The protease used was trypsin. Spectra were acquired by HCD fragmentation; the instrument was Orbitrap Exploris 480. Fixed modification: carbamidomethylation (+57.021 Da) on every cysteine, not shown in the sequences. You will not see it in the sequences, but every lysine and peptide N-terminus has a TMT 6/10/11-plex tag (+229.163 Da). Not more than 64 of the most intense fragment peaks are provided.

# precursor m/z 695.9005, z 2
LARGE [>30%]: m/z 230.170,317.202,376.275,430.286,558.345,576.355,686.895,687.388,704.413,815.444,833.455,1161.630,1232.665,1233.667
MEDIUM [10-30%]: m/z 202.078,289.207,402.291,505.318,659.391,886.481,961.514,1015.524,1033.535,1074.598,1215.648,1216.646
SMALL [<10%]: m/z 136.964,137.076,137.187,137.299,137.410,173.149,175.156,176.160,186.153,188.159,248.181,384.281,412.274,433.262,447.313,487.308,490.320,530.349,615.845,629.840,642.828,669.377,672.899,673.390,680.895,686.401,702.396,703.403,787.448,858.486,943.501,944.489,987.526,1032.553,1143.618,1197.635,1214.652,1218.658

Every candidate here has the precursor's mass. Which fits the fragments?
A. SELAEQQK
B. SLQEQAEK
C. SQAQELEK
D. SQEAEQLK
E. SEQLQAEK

B, that is, SLQEQAEK. Matched b and y ions: 4 for A, 14 for B, 6 for C, 4 for D and 10 for E.

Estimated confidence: almost certain
Assignments: 376.28 y1 +K; 505.32 y2 +E; 576.36 y3 +A; 704.41 y4 +Q; 833.46 y5 +E; 961.51 y6 +Q; 1074.60 y7 +L; 317.20 b1 +S; 430.29 b2 +L; 558.35 b3 +Q; 687.39 b4 +E; 815.44 b5 +Q; 886.48 b6 +A; 1015.52 b7 +E; 487.31 y2-H2O; 686.40 y4-H2O; 943.50 y6-H2O; 944.49 y6-NH3; 412.27 b2-H2O; 669.38 b4-H2O; 289.21 a1; 402.29 a2; 530.35 a3; 659.39 a4; 787.45 a5; 858.49 a6; 987.53 a7; 686.90 p-H2O++; 230.17 cleaved tag